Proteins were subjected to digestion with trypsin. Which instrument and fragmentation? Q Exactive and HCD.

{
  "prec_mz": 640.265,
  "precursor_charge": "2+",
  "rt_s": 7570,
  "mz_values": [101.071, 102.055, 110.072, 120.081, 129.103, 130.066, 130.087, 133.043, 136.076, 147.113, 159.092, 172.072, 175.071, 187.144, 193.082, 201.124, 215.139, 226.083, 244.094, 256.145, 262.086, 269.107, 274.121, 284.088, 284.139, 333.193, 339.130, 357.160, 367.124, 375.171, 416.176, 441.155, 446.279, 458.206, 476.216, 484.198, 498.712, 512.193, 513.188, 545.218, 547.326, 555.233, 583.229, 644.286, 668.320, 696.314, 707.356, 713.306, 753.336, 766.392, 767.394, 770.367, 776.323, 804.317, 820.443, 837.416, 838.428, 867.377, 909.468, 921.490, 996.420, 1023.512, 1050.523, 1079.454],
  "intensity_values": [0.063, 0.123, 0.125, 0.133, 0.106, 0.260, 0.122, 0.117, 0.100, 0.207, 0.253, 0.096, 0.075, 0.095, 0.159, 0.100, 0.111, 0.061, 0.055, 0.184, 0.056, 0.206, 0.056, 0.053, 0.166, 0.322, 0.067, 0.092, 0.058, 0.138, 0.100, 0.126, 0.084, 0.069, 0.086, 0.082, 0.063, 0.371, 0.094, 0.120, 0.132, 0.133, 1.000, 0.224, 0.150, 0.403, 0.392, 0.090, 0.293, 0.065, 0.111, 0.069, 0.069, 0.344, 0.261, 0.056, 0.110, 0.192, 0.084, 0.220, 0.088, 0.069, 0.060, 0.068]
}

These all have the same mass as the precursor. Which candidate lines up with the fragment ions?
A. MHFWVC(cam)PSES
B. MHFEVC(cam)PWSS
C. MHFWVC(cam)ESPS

B

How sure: confident
Ion assignments: immonium E at 102.055 | immonium H at 110.072 | immonium F at 120.081 | immonium C(cam) at 133.043 | immonium W at 159.092 | y2-H2O at 175.071 | y2 at 193.082 | b2 at 269.107 | b3 at 416.176 | y4-H2O at 458.206 | y4 at 476.216 | b4 at 545.218 | b5 at 644.286 | a6 at 776.323 | b6 at 804.317